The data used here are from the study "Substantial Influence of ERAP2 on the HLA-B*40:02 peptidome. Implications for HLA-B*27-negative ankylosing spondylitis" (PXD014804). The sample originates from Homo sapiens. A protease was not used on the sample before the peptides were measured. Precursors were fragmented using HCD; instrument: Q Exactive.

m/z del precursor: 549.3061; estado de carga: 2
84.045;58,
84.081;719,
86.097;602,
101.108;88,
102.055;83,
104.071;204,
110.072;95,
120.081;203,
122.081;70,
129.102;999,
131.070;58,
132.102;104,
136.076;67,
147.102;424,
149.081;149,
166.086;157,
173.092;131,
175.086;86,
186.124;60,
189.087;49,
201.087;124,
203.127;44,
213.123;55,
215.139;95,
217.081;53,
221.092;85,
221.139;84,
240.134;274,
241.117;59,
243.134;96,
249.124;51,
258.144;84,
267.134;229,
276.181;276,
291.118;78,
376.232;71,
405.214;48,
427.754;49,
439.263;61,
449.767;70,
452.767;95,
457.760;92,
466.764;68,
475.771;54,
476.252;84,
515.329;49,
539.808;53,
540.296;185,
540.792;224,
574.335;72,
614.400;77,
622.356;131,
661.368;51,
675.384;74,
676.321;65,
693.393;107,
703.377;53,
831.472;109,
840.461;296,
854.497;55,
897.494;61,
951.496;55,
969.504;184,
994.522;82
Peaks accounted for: 166.086 (y1 +F); 267.134 (y2 +T); 622.356 (y6); 693.393 (y7 +A); 840.461 (y8 +F); 969.504 (y9 +E); 258.144 (b2 +KE); 405.214 (b3 +F); 476.252 (b4 +A); 661.368 (b6 +GK); 831.472 (b8 +GL); 466.764 (b9^2+ +T); 249.124 (y2-H2O); 675.384 (y7-H2O); 951.496 (y9-H2O); 240.134 (b2-H2O); 241.117 (b2-NH3); 457.760 (b9-H2O^2+); 101.108 (a1); 540.296 (parent-H2O^2+); 540.792 (parent-NH3^2+); 84.045 (Imm-E-H2O); 84.081 (Imm-K-NH3); 86.097 (Imm-L/I); 102.055 (Imm-E); 120.081 (Imm-F)
What it could be:
1. KEFAGKGLTF (confidence 99%)
Modified residues: none | Calculated mass: 1096.5917 Da | Precursor error: +5.4 ppm | From protein: Phosphomannomutase 2 (PMM2, O15305) | Species: Homo sapiens | Measured neutral mass: 1096.598 Da